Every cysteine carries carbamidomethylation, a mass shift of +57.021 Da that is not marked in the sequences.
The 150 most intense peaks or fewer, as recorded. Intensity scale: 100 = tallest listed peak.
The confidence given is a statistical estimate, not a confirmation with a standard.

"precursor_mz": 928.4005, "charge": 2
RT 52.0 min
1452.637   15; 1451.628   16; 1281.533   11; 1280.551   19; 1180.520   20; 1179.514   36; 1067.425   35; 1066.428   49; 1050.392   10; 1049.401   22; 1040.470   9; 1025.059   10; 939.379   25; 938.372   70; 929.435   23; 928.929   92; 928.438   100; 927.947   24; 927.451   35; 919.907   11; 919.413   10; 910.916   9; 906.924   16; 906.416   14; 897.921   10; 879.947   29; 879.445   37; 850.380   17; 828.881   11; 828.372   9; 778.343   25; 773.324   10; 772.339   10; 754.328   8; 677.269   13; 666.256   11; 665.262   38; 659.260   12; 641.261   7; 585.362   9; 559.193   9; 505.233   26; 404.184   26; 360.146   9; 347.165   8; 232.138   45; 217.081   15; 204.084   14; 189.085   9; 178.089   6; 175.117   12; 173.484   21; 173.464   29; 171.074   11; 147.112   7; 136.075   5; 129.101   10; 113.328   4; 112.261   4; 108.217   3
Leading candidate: TDTSGNTLQCLCTGN[+0.9840]GR (99%)
Elemental formula: C70H118N24O31S2 | Precursor error: +1.5 ppm | Bonds covered: 13 of 16 | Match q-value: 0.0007 | Neutral mass: 1854.786 Da
Peak labels: 175.117 is y1 | 189.085 is a2 | 217.081 is b2 | 232.138 is y2 | 347.165 is y3 | 360.146 is internal TSGN | 404.184 is y4 | 505.233 is y5 | 559.193 is b6-NH3 | 659.260 is b7-H2O | 665.262 is y6 | 677.269 is b7 | 772.339 is b8-H2O | 773.324 is b8-NH3 | 778.343 is y7 | 938.372 is y8 | 939.379 is y8 iso1 | 1049.401 is y9-NH3 | 1066.428 is y9 | 1067.425 is y9 iso1 | 1179.514 is y10 | 1180.520 is y10 iso1 | 1280.551 is y11 | 1451.628 is y13 | 1452.637 is y13 iso1

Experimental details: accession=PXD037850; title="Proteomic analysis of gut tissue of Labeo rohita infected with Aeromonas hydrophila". organism=Labeo rohita. Sample details: material: intestine tissue; treatment: vehicle (PBS injection); time: 48 hours post infection. Protease for the digest: trypsin. Data were collected with HCD fragmentation on Orbitrap Fusion.